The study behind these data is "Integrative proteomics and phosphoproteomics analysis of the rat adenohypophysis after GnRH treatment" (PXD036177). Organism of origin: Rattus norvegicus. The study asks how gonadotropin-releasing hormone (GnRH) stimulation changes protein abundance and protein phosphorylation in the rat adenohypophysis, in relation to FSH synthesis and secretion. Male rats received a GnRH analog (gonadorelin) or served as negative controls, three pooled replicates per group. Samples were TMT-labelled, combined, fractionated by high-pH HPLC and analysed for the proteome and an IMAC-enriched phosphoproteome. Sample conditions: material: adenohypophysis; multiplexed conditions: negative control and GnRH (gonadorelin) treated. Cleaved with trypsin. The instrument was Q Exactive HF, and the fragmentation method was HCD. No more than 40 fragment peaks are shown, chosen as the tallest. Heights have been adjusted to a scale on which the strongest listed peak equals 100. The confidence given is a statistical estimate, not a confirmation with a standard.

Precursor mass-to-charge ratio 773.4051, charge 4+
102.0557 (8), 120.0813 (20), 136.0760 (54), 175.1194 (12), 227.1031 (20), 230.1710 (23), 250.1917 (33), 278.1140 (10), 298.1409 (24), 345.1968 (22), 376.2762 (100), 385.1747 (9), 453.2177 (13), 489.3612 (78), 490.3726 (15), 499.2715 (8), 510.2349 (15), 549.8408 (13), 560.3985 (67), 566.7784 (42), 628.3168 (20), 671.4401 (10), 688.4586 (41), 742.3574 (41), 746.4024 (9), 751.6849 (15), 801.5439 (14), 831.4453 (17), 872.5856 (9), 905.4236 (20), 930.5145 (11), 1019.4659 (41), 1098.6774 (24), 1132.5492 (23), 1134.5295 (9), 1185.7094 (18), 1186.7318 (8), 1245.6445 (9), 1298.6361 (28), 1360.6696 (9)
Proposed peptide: [TMT6plex]-DPGENYNLLDSTEEVSPEALQALK[TMT6plex], almost certain, 99%
PTMs: a TMT 6/10/11-plex tag on the N-terminus and a TMT 6/10/11-plex tag on K24 | Molecular formula: C129[13C]8H218N30[15N]2O48 | Calculated monoisotopic mass: 3089.5810 Da | Share of listed intensity explained: 73% | Backbone bonds with an ion: 17 of 23 | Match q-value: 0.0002 | From protein: Arylsulfatase A (Arsa, F7FF93) | Taxon: Rattus norvegicus | Observed mass: 3089.591 Da
Peak identities: {"y1": 376.2762, "y2": 489.3612, "y3": 560.3985, "imm Y": 136.0760, "b5": 742.3574, "y4": 688.4586, "b7": 1019.4659, "internal PEA": 298.1409, "y8": 1098.6774, "b8": 1132.5492, "whole tag": 230.1710, "b1": 345.1968, "b4": 628.3168, "internal PE": 227.1031, "b6": 905.4236, "y9": 1185.7094, "y5": 801.5439, "y8²⁺": 549.8408, "internal NY": 278.1140, "y6": 872.5856, "b9": 1245.6445, "internal SPEA": 385.1747, "b10": 1360.6696, "b3": 499.2715, "imm E": 102.0557}